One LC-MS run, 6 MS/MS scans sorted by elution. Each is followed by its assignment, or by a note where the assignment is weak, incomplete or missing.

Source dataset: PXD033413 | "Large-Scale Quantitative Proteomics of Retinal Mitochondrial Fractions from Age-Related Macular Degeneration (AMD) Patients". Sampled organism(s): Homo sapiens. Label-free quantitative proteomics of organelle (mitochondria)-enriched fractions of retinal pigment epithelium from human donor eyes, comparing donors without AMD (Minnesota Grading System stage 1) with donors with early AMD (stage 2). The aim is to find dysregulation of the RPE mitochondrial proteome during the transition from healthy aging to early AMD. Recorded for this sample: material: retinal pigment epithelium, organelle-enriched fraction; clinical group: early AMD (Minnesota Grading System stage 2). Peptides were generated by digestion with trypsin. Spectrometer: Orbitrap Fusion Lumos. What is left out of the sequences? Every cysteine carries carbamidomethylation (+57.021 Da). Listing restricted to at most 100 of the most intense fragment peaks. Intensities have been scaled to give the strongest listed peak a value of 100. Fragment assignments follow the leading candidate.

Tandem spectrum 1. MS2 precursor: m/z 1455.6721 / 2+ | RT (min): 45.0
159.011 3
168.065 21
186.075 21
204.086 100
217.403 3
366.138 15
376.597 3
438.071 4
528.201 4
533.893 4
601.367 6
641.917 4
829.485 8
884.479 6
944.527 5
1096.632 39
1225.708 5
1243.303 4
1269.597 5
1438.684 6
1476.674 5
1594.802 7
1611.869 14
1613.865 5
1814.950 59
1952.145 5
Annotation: y(6) at 601.367, y(8) at 829.485, y(11) at 1096.632, HexNAc-2H2O oxonium at 168.065, HexNAc-H2O oxonium at 186.075, HexNAc oxonium at 204.086, HexHexNAc oxonium at 366.138, Hex2HexNAc oxonium at 528.201, Y0 at 1611.869, Y1 at 1814.950
Candidate: AN(+1298.48)TTQPGIVEGGQVLK
Estimated confidence: very likely, 90%
Calculated monoisotopic mass: 2909.3387 Da | Error: -3.1 ppm | Protein match: Integrin alpha-V (ITGAV, P06756) | Protein positions: 73-88 | Order not fixed by the main ion series: A1-Q5, P6-I8, V9-E10, G11-K16

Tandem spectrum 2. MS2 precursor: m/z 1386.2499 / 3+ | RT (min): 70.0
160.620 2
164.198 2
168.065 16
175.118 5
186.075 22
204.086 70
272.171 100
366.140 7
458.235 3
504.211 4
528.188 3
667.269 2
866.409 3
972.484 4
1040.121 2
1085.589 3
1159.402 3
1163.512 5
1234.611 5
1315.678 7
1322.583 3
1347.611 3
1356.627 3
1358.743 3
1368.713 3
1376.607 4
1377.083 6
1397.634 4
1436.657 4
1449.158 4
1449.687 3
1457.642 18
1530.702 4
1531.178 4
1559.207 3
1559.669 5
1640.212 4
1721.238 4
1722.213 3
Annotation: y(1) at 175.118, y(2) at 272.171, y(4) at 458.235, y(11) at 1234.611, y(13) at 1436.657, HexNAc-2H2O oxonium at 168.065, HexNAc-H2O oxonium at 186.075, HexNAc oxonium at 204.086, HexHexNAc oxonium at 366.140, Hex2HexNAc oxonium at 528.188, Y1^2 at 1457.642, Y1+Fuc^2 at 1530.702, Y2^2 at 1559.207, Y3^2 at 1640.212, Y4^2 at 1721.238
Candidate: HNNDTQHIWESDSNEFSVIADPR carrying about 1445 Da of N-glycan of unsettled composition, taking the precursor as the M+1 isotope peak
Estimated confidence: very likely, 90%

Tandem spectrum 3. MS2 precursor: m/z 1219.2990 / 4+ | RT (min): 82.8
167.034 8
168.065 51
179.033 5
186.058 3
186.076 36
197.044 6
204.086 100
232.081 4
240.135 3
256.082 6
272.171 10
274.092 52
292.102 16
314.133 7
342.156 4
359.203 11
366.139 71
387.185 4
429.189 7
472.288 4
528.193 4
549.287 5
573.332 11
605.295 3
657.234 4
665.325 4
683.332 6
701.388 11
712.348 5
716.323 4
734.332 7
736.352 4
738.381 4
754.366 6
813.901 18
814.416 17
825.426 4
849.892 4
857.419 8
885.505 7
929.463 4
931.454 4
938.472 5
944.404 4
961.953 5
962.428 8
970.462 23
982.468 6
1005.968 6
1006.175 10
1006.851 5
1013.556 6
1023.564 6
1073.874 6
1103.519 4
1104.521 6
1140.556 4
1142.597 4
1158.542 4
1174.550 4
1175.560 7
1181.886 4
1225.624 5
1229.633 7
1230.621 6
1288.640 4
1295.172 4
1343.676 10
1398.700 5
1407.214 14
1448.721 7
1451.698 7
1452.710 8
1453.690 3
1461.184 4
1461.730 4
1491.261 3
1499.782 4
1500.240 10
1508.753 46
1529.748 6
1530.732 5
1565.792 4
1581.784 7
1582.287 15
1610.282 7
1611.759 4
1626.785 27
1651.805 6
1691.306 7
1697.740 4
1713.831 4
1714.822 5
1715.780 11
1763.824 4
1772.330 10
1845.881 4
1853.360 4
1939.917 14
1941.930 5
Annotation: y(4) at 549.287, y(5) at 712.348, y(6) at 825.426, y(8) at 1023.564, y(10) at 1225.624, b(3) at 342.156, b(4) at 429.189, b(7) at 738.381, b(15)-18 at 1499.782, HexNAc-2H2O oxonium at 168.065, HexNAc-H2O oxonium at 186.076, HexNAc oxonium at 204.086, NeuAc-H2O oxonium at 274.092, NeuAc oxonium at 292.102, HexHexNAc oxonium at 366.139, Hex2HexNAc oxonium at 528.193, HexHexNAcNeuAc oxonium at 657.234, Y0^3 at 938.472, Y1^3 at 1006.175, Y2^3 at 1073.874, Y4^3 at 1181.886, Y0^2 at 1407.214, Y1^2 at 1508.753, Y1+Fuc^2 at 1581.784, Y2^2 at 1610.282, Y3^2 at 1691.306, Y4^2 at 1772.330, Y5^2 at 1853.360, Y1+Fuc^2+i at 1582.287
Candidate: FGHSPLVN(+2059.73)LTGGLSHASDVVLYHQHK with an M+1 precursor
Estimated confidence: very likely, 90%
Calculated monoisotopic mass: 4872.1758 Da | Protein match: Prolow-density lipoprotein receptor-related protein 1 (LRP1, Q07954) | Protein positions: 4118-4143 | Order not fixed by the main ion series: F1-H3, P5-V7, N8-A16, S17-D18, H23-K26

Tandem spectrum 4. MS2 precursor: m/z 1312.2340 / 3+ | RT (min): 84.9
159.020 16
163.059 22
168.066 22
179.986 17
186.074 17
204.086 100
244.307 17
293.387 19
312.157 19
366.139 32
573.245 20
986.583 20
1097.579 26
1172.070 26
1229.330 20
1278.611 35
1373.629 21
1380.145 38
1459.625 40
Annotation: none
Candidate: unassigned

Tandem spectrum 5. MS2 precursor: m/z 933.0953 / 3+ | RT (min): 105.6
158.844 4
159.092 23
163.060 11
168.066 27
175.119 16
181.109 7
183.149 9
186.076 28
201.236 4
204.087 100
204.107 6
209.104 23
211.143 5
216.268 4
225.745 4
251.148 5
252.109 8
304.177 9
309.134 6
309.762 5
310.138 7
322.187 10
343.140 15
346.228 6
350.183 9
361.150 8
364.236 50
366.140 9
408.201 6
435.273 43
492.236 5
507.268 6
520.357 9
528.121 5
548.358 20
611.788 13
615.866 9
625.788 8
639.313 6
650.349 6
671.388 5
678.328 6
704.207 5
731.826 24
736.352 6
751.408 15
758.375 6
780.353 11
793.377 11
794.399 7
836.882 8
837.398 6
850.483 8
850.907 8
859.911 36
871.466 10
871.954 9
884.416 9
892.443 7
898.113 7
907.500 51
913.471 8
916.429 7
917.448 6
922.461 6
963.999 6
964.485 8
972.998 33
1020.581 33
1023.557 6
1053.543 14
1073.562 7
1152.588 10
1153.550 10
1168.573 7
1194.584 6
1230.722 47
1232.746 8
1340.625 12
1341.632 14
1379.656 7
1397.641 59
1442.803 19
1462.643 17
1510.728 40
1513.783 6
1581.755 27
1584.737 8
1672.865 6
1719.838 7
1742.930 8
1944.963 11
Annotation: y(1) at 175.119, y(14)^2 at 758.375, b(3) at 364.236, b(4) at 435.273, b(5) at 548.358, b(9) at 892.443, b(3)-18 at 346.228, HexNAc-2H2O oxonium at 168.066, HexNAc-H2O oxonium at 186.076, HexNAc oxonium at 204.087, HexHexNAc oxonium at 366.140, Y0^2 at 871.466, Y1^2 at 972.998, int(LHA) at 322.187
Candidate: LLHALGGDDFLGMLN(+1054.37)R with an M+1 precursor
Estimated confidence: very likely, 90%
Calculated monoisotopic mass: 2795.2682 Da | Protein match: Prenylcysteine oxidase 1 (PCYOX1, Q9UHG3) | Protein positions: 182-197 | Order not fixed by the main ion series: G6-D9, F10-N15

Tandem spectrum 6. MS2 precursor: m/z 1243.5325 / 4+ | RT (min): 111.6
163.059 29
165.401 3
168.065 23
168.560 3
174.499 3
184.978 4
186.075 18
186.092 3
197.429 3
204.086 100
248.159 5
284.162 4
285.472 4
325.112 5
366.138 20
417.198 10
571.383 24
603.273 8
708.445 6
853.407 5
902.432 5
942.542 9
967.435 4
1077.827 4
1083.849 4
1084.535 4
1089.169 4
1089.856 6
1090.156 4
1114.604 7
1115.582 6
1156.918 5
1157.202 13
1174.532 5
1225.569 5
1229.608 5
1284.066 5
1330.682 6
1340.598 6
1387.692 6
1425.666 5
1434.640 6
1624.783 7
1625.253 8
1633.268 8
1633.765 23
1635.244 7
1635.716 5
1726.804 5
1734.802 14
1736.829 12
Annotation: y(2) at 248.159, y(5) at 571.383, y(6) at 708.445, y(8) at 942.542, y(10) at 1114.604, y(11) at 1229.608, y(12) at 1330.682, y(13) at 1387.692, b(4) at 417.198, b(5) at 603.273, b(7) at 902.432, b(3)-18 at 284.162, HexNAc-2H2O oxonium at 168.065, HexNAc-H2O oxonium at 186.075, HexNAc oxonium at 204.086, HexHexNAc oxonium at 366.138, Y0^3 at 1089.169, Y0^2 at 1633.268, Y1^2 at 1734.802, Y0^2+i at 1633.765
Candidate: TSLDWWITDKCNMINGTDGDSFHPLITK carrying about 1705 Da of N-glycan of unsettled composition, taking the precursor as the M+1 isotope peak
Estimated confidence: very likely, 90%